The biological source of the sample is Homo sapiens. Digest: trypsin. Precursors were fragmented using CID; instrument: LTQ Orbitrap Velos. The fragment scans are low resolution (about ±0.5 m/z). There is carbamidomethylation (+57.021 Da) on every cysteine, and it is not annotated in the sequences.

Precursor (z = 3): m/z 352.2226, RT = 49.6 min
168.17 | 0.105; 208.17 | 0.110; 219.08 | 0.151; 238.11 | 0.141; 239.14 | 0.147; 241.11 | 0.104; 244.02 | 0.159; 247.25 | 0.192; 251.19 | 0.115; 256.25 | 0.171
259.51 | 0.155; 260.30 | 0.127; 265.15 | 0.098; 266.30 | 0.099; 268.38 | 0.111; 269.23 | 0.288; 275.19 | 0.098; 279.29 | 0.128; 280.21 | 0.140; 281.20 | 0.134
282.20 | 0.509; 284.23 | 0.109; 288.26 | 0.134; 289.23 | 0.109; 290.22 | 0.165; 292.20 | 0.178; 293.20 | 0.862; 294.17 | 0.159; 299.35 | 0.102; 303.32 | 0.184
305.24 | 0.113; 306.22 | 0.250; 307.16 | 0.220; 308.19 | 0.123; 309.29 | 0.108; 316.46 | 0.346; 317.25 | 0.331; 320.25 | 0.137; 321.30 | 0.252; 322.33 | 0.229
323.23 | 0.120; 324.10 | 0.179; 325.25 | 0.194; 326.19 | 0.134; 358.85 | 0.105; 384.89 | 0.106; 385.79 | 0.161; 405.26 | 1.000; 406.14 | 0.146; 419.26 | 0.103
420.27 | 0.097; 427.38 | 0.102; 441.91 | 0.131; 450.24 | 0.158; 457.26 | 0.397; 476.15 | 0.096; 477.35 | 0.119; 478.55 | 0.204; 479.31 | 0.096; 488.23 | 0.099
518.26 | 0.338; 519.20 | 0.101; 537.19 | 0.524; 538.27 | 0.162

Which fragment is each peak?
208.17 y2 | 321.30 y3 | 450.24 y4 | 537.19 y5 | 269.23 y5^2 | 292.20 b2 | 405.26 b3 | 518.26 b4 | 303.32 b5^2 or y3-18 | 406.14 b3+i | 519.20 b4+i | 538.27 y5+i

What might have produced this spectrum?
R[Label:13C(6)]EILSELGK[Label:2H(4)] [almost certain]

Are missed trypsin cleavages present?
Missed sites: 0.